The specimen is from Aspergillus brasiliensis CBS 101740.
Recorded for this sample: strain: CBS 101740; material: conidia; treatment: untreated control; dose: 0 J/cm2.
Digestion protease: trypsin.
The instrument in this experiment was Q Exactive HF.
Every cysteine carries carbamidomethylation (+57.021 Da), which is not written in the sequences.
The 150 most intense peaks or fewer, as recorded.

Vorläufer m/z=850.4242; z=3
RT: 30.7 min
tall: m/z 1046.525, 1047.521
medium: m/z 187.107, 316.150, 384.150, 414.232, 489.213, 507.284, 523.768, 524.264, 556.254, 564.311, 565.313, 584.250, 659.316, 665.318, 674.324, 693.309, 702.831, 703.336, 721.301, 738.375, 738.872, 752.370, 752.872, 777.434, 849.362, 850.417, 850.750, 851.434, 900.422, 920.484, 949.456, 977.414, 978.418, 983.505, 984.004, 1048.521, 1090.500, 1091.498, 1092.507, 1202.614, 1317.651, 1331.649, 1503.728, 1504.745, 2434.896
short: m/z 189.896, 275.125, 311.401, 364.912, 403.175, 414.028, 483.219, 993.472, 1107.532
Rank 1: SVEMHHQQLKEGVPGDNVGFNVK
How sure: 0.99
Could also be: n/a
Modifications: none | Calculated monoisotopic mass: 2548.2493 Da | Precursor error: +0.6 ppm | Cleavages seen: 14 of 22 | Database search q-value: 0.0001
Ion assignments: y4 at 507.284 | y5 at 564.311 | y7 at 777.434 | y9 at 949.456 | y10 at 1046.525 | y10++ at 523.768 | y12 at 1202.614 | y13 at 1331.649 | y18++ at 983.505 | b2 at 187.107 | b3 at 316.150 | b5 at 584.250 | b6 at 721.301 | b8 at 977.414 | b8++ at 489.213 | b9 at 1090.500 | b11++ at 674.324 | b12++ at 702.831 | b13 at 1503.728 | b13++ at 752.370 | b18++ at 993.472 | b11-H2O++ at 665.318 | a5 at 556.254 | a6 at 693.309 | p+++ at 850.417 | internal HH at 275.125 | internal PGDN at 384.150 | internal KEGV at 414.232 | internal PGDNV at 483.219 | y10++ isotope at 524.264 | y5 isotope at 565.313 | b12++ isotope at 703.336 | b13++ isotope at 752.872 | p+++ isotope at 850.750 | b8 isotope at 978.418 | y18++ isotope at 984.004 | y10 isotope at 1047.521 | y10 2nd isotope at 1048.521 | b9 isotope at 1091.498 | b9 2nd isotope at 1092.507